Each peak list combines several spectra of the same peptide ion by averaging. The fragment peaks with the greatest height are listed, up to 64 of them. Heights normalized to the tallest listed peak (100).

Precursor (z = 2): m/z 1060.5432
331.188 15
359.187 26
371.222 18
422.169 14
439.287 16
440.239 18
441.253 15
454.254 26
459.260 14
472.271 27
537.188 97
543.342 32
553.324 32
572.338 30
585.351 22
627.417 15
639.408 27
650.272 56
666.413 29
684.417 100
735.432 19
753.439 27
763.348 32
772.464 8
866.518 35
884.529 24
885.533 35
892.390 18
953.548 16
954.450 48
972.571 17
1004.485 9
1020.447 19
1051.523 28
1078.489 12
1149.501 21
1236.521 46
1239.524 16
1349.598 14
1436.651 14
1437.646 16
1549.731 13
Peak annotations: TGSL internal at 359.19 | b4+ at 371.22 | y3+ at 422.17 | b5-H2O+ at 440.24 | y4+ at 537.19 | b6-H2O+ at 553.32 | y5+ at 650.27 | b7-H2O+ at 666.41 | b7+ at 684.42 | b8-H2O+ at 753.44 | y6+ at 763.35 | b9-H2O+ at 866.52 | b9+ at 884.53 | y7+ at 892.39 | b10-H2O+ at 953.55 | y17++ at 954.45 | y8+ at 1020.45 | parent-H2O++ at 1051.52 | y9+ at 1149.50 | y10+ at 1236.52 | y11+ at 1349.60 | y12+ at 1436.65 | y12+ M+1 at 1437.65 | y13+ at 1549.73
Possible sequences:
  IVTGSLISLSEQELIDC(cam)DK, high, 99%
Modifications: carbamidomethylation on C17 | Elemental formula: C90H154N22O34S | Bond coverage: 13 of 18 | Residues the ladder does not order: I1-V2, T3-G4, S5-L6, C17-K19

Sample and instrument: Taxonomy: Zea mays. Precursors were fragmented using CID.